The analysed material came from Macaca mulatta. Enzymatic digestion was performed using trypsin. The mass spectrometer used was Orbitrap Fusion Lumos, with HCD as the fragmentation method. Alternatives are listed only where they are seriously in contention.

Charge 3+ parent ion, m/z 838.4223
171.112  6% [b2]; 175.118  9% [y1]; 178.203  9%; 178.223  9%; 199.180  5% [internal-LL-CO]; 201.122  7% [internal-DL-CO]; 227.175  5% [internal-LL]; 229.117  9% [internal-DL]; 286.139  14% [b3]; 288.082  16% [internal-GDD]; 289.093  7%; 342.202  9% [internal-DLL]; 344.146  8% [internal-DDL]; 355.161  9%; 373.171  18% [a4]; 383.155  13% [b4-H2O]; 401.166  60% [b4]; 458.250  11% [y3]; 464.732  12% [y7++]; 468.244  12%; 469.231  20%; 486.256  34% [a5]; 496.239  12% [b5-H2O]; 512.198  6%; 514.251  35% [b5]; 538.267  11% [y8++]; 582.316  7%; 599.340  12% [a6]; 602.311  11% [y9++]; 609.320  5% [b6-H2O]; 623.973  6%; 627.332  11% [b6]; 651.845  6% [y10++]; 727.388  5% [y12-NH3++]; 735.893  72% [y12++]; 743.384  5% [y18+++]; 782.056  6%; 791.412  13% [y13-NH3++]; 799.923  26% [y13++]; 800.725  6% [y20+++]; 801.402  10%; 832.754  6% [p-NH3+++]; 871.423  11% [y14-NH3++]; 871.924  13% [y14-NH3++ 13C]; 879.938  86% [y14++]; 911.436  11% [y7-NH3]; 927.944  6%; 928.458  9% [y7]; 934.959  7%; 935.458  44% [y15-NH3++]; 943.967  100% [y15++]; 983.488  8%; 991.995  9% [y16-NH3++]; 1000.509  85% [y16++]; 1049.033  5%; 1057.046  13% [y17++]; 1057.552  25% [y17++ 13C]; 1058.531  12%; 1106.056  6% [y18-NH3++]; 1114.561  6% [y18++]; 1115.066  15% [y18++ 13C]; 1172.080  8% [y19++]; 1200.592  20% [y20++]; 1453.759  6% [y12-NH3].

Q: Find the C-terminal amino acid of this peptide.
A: R (arginine).

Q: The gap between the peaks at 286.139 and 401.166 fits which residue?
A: Delta = 115.027; match: aspartate (D) (residue mass 115.027).

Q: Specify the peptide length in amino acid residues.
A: 21 residues.

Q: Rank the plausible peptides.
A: LGDDLLQC[Carbamidomethyl]QPAVKFPC[Carbamidomethyl]GRPWR - 99%